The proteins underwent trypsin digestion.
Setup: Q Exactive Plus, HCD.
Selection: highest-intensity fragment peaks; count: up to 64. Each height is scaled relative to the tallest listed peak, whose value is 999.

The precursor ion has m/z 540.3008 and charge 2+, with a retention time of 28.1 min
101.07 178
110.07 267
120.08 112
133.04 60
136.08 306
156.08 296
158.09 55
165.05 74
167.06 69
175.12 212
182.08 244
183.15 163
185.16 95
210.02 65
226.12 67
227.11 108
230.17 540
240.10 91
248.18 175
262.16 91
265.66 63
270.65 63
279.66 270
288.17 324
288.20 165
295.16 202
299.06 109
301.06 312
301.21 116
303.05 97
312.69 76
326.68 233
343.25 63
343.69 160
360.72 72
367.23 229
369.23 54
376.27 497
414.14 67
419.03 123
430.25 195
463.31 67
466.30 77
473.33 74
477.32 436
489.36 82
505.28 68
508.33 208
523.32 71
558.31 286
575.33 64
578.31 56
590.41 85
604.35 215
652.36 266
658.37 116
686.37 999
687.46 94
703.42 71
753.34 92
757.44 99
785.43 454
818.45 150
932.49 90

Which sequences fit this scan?
- [TMT6plex]-AEQQVLY 99%

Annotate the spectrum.
  182.08 y1
  295.16 y2
  301.21 b1
  430.25 b2
  558.31 b3
  686.37 b4
  785.43 b5
  658.37 a4
  757.44 a5
  101.07 imm(Q)
  136.08 imm(Y)
  230.17 tag ion

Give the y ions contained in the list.
y1 and y2.

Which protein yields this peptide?
EAL domain-containing protein (E8L03_16040, A0ABX6NKX1), residues 479 to 485; number of other genes with the same peptide: 1.

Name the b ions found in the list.
b1, b2, b3, b4 and b5.